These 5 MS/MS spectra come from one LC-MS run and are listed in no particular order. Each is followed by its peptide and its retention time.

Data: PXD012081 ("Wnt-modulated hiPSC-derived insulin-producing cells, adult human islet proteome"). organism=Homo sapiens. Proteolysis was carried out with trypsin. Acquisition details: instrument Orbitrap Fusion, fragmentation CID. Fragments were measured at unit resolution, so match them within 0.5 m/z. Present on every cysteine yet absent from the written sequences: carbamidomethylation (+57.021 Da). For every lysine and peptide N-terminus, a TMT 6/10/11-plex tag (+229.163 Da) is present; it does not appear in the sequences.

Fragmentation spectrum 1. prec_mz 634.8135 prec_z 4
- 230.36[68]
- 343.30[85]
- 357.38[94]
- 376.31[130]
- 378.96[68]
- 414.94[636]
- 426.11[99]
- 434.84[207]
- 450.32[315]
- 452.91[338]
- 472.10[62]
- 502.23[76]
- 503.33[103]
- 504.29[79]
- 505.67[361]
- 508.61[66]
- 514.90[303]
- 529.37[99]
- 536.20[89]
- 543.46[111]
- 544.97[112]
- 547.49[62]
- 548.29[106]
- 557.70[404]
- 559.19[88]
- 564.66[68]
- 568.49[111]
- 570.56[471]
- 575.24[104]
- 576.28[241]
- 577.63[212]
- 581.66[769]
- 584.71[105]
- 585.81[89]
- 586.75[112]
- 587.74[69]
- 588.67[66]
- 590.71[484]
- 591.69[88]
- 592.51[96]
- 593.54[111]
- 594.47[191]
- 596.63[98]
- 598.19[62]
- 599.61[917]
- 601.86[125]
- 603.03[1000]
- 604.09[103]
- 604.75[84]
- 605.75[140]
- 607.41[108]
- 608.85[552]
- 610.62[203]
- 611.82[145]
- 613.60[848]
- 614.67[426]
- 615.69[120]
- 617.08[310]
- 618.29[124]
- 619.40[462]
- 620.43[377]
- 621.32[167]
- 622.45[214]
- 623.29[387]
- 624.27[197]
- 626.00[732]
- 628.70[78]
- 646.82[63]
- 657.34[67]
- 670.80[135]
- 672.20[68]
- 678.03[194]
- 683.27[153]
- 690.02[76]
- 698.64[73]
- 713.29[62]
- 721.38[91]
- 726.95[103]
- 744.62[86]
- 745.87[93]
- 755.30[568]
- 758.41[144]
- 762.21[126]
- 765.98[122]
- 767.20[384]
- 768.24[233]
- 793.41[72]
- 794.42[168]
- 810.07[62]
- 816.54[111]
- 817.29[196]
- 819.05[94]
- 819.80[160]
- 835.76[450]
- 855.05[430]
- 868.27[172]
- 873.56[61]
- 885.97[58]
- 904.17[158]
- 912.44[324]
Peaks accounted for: {"376.31": "y1", "452.91": "y5++", "755.30": "y11++", "855.05": "y13++", "570.56": "y13+++", "912.44": "y14++", "608.85": "y14+++", "576.28": "b4", "713.29": "b5", "357.38": "b5++", "414.94": "b6++", "450.32": "b7++", "514.90": "b8++", "543.46": "b9++", "586.75": "b10++", "690.02": "b12-H2O++", "767.20": "y4 or b13++"}
Assignment: FAAGHDAEGSHSHVHFDEK - 0.99
RT: 26.7 min

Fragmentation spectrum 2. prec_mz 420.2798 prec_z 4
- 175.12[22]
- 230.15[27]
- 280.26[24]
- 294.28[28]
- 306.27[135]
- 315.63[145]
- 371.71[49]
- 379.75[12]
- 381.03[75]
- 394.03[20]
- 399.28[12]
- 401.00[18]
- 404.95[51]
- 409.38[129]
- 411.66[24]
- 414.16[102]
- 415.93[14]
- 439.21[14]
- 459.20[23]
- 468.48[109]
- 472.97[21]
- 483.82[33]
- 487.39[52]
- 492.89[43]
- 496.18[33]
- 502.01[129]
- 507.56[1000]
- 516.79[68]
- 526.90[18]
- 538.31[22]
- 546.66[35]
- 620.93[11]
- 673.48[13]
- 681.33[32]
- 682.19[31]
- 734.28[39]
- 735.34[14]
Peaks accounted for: {"175.12": "y1", "538.31": "y4", "734.28": "y6", "546.66": "y7++", "294.28": "b1++", "472.97": "b2++", "414.16": "b5+++", "468.48": "b6+++", "502.01": "b7+++", "735.34": "y6 isotope"}
Assignment: KKPVVYTR - 0.95
RT: 24.5 min

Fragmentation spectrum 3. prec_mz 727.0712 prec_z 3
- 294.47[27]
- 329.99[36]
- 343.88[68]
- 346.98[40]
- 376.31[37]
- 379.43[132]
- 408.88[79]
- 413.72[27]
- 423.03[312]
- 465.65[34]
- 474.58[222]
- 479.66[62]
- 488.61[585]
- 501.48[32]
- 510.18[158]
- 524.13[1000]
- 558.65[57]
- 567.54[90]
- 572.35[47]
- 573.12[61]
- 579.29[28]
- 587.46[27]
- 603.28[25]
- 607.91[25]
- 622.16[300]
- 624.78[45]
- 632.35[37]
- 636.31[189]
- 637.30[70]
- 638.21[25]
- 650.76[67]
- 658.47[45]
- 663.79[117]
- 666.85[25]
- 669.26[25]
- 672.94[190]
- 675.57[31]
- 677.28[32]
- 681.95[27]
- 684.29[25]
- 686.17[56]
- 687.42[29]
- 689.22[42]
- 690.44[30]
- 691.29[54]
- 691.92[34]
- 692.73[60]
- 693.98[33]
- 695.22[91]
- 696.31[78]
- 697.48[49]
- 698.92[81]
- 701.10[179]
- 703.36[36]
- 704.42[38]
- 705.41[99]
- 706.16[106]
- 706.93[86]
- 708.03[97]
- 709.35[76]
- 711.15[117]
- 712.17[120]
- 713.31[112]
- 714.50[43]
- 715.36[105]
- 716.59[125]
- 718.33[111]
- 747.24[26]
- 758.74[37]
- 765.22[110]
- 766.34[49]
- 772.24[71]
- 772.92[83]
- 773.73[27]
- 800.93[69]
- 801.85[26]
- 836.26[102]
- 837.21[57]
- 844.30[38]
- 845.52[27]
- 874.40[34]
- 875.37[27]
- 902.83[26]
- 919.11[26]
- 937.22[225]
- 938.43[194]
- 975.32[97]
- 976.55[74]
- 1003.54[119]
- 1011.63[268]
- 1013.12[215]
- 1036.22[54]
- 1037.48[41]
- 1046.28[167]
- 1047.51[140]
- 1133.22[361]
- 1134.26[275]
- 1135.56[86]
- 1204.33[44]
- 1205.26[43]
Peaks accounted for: {"636.31": "y5", "765.22": "y6", "836.26": "y7", "937.22": "y8", "1036.22": "y9", "1133.22": "y10", "567.54": "y10++", "1204.33": "y11", "712.17": "y13++", "686.17": "b2", "379.43": "b3++", "844.30": "b4", "423.03": "b4++", "975.32": "b5", "488.61": "b5++", "1046.28": "b6", "524.13": "b6++", "622.16": "b8++", "708.03": "b10++", "698.92": "b10-H2O++", "637.30": "y5 isotope", "766.34": "y6 isotope", "837.21": "y7 isotope", "1134.26": "y10 isotope"}
Assignment: KVASMAPVTAEGFQER - 0.99
RT: 69.1 min

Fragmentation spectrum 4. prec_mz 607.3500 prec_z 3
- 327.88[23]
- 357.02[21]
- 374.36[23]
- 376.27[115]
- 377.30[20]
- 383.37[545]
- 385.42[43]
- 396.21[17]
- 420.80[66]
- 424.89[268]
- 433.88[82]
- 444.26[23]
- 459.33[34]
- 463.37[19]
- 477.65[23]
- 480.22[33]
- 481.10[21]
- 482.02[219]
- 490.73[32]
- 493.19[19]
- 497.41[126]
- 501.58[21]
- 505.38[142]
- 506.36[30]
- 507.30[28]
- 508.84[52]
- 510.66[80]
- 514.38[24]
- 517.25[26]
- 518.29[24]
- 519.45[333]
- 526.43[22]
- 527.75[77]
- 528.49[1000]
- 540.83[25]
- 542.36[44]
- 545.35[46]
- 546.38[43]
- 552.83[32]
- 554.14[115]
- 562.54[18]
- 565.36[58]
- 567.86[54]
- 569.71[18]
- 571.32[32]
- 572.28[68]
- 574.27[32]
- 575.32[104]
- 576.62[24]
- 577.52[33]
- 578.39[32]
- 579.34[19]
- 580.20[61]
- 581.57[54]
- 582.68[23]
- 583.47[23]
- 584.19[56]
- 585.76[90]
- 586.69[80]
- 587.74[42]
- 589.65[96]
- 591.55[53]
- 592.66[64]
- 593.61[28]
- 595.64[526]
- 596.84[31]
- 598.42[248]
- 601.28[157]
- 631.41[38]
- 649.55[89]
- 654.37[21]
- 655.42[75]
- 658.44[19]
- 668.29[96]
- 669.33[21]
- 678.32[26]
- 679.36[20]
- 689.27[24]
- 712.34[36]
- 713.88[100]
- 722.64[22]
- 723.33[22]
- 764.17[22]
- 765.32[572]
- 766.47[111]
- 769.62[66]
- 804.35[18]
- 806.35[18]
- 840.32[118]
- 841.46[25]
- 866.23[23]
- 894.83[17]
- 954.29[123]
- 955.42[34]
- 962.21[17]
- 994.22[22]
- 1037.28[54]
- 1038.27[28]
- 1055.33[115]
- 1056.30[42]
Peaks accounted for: {"376.27": "y1", "505.38": "y2", "668.29": "y3", "765.32": "y4", "383.37": "y4++", "433.88": "y5++", "542.36": "b3", "655.42": "b4", "712.34": "b5", "840.32": "b7", "954.29": "b8", "1055.33": "b9", "528.49": "b9++", "519.45": "b9-H2O++", "649.55": "b11-H2O++", "713.88": "b12-H2O++", "601.28": "precursor-H2O+++", "377.30": "y1 isotope", "506.36": "y2 isotope", "669.33": "y3 isotope", "766.47": "y4 isotope", "841.46": "b7 isotope", "955.42": "b8 isotope", "1056.30": "b9 isotope"}
Assignment: AQILGGANTPYEK - 0.99
RT: 72.3 min

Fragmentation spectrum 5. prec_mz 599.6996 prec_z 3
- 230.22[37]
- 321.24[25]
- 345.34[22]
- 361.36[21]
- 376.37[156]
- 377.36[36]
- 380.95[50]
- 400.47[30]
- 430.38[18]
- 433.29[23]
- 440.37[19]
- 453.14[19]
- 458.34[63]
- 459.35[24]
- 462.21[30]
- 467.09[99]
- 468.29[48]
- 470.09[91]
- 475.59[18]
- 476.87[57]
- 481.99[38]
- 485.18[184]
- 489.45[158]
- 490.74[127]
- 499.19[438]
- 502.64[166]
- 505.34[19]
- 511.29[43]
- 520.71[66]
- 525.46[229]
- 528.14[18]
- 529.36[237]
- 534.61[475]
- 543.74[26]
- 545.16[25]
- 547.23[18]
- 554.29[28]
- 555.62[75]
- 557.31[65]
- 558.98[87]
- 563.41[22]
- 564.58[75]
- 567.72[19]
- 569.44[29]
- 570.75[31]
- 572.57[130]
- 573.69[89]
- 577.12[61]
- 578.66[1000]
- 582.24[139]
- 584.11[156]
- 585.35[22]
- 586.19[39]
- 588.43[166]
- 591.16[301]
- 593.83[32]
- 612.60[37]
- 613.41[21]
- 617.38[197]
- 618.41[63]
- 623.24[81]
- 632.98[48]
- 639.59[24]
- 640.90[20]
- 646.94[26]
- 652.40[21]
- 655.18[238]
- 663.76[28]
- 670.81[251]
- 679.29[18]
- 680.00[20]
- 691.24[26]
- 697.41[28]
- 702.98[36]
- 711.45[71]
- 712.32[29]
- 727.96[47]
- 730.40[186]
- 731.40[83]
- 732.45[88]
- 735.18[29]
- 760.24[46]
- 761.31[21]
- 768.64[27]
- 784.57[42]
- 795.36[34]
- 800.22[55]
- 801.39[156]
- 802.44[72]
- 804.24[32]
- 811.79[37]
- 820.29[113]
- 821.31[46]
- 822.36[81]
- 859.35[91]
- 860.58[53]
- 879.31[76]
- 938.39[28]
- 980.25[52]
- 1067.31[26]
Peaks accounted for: {"376.37": "y1", "489.45": "y2", "617.38": "y3", "730.40": "y4", "801.39": "y5", "938.39": "y6", "470.09": "y6++", "760.24": "b5", "859.35": "b6", "534.61": "b8++", "591.16": "b9++", "655.18": "b10++", "525.46": "b8-H2O++", "499.19": "b3 or b7++", "582.24": "b9-NH3++ or b9-H2O++", "377.36": "y1 isotope", "618.41": "y3 isotope", "731.40": "y4 isotope", "761.31": "b5 isotope", "802.44": "y5 isotope"}
Assignment: VLGNM[Oxidation]VHAIQIK - 0.99
RT: 86.5 min